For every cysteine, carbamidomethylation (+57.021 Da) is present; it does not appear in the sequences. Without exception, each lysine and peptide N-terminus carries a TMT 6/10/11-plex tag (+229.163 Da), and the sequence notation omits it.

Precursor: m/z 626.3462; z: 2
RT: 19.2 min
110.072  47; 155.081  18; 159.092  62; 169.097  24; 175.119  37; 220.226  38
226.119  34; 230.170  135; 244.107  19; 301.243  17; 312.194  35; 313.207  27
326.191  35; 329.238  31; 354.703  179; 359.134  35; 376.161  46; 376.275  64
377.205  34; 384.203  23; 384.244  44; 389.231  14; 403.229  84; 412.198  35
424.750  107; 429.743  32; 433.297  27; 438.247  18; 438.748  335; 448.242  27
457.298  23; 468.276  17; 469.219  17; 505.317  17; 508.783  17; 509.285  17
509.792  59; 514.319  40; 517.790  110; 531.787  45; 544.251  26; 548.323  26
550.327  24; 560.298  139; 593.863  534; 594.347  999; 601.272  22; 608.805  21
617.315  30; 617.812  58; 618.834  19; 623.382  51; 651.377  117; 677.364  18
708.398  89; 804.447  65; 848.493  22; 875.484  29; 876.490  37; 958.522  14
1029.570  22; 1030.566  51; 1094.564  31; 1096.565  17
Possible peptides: {"M[+15.9949]APAMEK": "90%"}
Modifications: oxidation on M1 | Bonds covered: 4 of 6 | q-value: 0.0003 | Neutral mass: 1250.678 Da | Order taken from the database: P3-M5
Peak annotations: 376.275 -> y1 | 505.317 -> y2 | 804.447 -> y5 | 875.484 -> y6 | 438.247 -> y6++ | 377.205 -> b1 | 448.242 -> b2 | 384.244 -> b2-CH4SO | 594.347 -> p-CH4SO++ | 230.170 -> intact tag

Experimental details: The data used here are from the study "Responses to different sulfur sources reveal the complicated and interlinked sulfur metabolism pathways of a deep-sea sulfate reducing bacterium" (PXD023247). Organism of origin: Oceanidesulfovibrio marinus. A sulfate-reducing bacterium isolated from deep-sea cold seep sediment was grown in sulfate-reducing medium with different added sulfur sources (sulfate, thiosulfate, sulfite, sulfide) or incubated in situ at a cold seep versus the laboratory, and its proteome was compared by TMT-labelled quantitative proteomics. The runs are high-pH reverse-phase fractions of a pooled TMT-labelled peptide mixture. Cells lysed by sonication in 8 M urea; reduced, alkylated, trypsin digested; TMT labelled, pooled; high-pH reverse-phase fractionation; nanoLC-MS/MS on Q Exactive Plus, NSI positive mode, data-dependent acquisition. Proteolytic enzyme: trypsin. MS/MS on Q Exactive Plus, fragmentation by HCD.